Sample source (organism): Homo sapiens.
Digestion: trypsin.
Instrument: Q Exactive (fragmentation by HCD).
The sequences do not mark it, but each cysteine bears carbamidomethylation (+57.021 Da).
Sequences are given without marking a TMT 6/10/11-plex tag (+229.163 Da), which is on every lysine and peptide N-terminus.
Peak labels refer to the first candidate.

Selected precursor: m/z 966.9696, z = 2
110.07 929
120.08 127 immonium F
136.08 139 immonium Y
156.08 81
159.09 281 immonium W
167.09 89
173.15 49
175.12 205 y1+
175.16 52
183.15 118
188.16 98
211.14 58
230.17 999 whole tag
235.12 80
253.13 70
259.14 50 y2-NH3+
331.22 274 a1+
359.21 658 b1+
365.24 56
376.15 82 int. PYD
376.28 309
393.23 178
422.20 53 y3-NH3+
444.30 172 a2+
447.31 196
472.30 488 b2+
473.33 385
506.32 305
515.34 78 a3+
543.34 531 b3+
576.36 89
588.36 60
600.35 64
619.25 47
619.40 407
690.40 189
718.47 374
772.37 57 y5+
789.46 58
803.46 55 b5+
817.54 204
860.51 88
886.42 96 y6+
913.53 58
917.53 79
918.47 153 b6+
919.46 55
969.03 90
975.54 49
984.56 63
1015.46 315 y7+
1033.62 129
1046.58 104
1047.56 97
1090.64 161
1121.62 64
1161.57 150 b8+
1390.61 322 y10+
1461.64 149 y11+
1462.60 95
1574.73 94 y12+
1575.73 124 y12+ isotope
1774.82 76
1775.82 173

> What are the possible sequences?
ELAPYDENWFYTR, 0.99
Likely co-fragmented peptide: YLIVVTDGHPLEGYKEPCGGLEDAVNEAK, charge 4, m/z 966.02; its peaks: y1+ 376.28, y2+ 447.31, b2+ 506.32, y3+ 576.36, b3+ 619.40, y4+ 690.40, b4+ 718.47, y5+ 789.46, b5+ 817.54, y6+ 860.51, b7+ 1033.62, b8+ 1090.64